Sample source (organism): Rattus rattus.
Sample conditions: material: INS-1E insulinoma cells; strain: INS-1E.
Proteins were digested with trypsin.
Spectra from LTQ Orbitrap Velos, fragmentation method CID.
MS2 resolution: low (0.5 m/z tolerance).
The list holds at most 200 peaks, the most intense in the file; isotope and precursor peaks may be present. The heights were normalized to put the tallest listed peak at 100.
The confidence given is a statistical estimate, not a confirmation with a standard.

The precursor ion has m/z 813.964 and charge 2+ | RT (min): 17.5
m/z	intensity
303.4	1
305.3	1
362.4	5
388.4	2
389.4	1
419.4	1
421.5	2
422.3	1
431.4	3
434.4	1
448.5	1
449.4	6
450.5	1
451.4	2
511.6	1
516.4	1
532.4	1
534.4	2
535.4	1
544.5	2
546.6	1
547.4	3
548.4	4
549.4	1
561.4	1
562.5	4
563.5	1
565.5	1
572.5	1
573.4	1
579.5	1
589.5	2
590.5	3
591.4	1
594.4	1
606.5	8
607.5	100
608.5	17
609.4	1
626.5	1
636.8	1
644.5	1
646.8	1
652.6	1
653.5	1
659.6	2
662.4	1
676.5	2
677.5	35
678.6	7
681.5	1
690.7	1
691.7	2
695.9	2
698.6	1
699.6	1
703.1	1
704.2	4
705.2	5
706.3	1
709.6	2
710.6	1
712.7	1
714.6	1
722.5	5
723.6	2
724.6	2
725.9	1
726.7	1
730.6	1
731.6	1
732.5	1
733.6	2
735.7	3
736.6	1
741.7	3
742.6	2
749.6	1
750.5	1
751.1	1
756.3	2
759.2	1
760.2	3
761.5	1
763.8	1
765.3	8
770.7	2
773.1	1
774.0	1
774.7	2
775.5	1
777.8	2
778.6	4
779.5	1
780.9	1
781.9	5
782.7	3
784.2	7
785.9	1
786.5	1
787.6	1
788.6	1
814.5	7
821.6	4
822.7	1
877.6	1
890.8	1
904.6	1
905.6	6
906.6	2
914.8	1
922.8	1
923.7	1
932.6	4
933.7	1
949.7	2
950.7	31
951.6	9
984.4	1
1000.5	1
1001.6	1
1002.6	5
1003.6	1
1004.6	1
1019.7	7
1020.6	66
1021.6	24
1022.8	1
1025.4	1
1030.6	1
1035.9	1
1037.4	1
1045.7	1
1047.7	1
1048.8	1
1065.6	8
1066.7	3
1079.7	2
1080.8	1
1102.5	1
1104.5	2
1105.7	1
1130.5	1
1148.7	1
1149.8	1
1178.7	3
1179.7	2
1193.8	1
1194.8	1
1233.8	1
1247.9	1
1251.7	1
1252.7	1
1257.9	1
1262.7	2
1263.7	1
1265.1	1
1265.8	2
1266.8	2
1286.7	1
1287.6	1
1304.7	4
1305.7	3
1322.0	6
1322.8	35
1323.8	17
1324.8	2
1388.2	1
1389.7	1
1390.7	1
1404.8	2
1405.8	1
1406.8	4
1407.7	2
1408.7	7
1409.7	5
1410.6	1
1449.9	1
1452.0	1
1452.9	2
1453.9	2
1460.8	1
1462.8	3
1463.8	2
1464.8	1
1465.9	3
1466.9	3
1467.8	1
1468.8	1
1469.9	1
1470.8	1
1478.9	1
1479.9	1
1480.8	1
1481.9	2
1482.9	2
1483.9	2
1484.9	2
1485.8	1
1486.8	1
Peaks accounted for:
m/z 607.5: y2 +K[iTRAQ8plex]R
m/z 722.5: y3 +D
m/z 821.6: y4 +V
m/z 950.7: y5 +E
m/z 1065.6: y6 +D
m/z 1178.7: y7 +I
m/z 1265.8: y8 +S
m/z 362.4: b1 +[iTRAQ8plex]-G
m/z 449.4: b2 +S
m/z 562.5: b3 +I
m/z 677.5: b4 +D
m/z 905.6: b6 +EV
m/z 1020.6: b7 +D
m/z 589.5: y2-H2O
m/z 590.5: y2-NH3
m/z 932.6: y5-H2O
m/z 431.4: b2-H2O
m/z 544.5: b3-H2O
m/z 1002.6: b7-H2O
m/z 534.4: a3
m/z 778.6: a5
m/z 450.5: b2 13C
m/z 563.5: b3 13C
m/z 591.4: y2-NH3 13C
m/z 608.5: y2 13C
m/z 678.6: b4 13C
m/z 723.6: y3 13C
m/z 822.7: y4 13C
m/z 906.6: b6 13C
m/z 933.7: y5-H2O 13C
m/z 951.6: y5 13C
m/z 1003.6: b7-H2O 13C
m/z 1021.6: b7 13C
m/z 1066.7: y6 13C
m/z 1179.7: y7 13C
Proposed sequence: [iTRAQ8plex]-GSIDEVDK[iTRAQ8plex]R
Certainty: 99%
Not ruled out: none
Modifications: an iTRAQ 8-plex tag on the N-terminus and an iTRAQ 8-plex tag on K8
Share of listed intensity explained: 53%
Bond coverage: 7 of 8
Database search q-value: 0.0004